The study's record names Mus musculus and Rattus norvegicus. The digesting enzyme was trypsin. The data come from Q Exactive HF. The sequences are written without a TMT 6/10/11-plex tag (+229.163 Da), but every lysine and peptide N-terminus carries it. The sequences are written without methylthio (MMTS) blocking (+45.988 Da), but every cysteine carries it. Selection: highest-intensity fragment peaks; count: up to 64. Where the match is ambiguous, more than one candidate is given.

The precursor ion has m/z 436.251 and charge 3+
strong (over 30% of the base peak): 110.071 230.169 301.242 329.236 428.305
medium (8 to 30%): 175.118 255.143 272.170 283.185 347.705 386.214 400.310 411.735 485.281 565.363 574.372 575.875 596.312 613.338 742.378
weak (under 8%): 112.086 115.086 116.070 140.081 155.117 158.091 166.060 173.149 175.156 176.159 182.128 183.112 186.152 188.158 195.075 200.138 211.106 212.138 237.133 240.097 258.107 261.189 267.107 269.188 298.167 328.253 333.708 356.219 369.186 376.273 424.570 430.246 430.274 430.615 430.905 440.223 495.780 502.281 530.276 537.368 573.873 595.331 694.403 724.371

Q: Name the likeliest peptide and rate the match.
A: VVHEQVNPR (firm, 99%)

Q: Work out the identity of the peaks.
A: imm(H) 110.071, imm(R-NH3) 112.086, y1-NH3 158.091, y1 175.118, tag ion 230.169, internal VH 237.133, internal EQ-H2O 240.097, y2-NH3 255.143, internal EQ 258.107, internal HE 267.107, y2 272.170, b3 2+ 283.185, a1 301.242, b1 329.236, b4 2+ 347.705, y3-NH3 369.186, y3 386.214, a2 400.310, b5 2+ 411.735, b2 428.305, p-H2O 3+ 430.246, y7 2+ 440.223, y4 485.281, a3 537.368, b3 565.363, y5-NH3 596.312, y5 613.338, b4 694.403, y6-H2O 724.371, y6 742.378

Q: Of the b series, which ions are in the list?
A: b1, b2, b3, b4 and b5.

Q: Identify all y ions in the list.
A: y1, y2, y3, y4, y5, y6 and y7.